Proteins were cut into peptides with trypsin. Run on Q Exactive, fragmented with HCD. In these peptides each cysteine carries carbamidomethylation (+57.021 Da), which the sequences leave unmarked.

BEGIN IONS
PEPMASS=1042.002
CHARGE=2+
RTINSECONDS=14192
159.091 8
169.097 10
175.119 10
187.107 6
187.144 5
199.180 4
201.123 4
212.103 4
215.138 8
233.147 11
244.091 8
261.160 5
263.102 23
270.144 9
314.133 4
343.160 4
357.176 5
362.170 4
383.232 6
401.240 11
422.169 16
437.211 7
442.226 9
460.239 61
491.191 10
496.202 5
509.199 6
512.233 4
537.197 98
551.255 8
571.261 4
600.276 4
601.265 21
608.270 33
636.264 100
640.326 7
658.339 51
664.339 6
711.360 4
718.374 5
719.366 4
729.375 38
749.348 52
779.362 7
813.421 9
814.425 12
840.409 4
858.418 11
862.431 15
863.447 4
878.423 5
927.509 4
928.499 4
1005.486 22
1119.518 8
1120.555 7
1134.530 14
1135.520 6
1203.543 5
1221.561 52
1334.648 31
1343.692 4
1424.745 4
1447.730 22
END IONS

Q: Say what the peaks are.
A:
460.239	y4
658.339	y6 +PT
729.375	y7 +A
858.418	y8 +E
1005.486	y9 +F
1134.530	y10 +E
1221.561	y11 +S
1334.648	y12 +L
1447.730	y13 +L
422.169	b3 +[Gln->pyro-Glu]-QYF
537.197	b4 +D
636.264	b5 +V
749.348	b6 +L
862.431	b7 +L
442.226	y4-H2O
640.326	y6-H2O
711.360	y7-H2O
840.409	y8-H2O
1203.543	y11-H2O
509.199	a4
608.270	a5
169.097	int AP
201.123	int LS
263.102	int FD
270.144	int APT
314.133	int PSE
362.170	int FDV
512.233	int PTPSE

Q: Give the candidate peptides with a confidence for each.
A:
- [Gln->pyro-Glu]-QYFDVLLSEFEAPTPSEK (confidence 0.99)

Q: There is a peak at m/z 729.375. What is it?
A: Ion: y7. m/z: 729.375. Corresponds to the last 7 residues (APTPSEK), charge 1+.

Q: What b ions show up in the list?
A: b3, b4, b5, b6 and b7.

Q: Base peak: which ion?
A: The m/z 636.264 peak is b5, meaning the first 5 residues (QYFDV), charge 1+.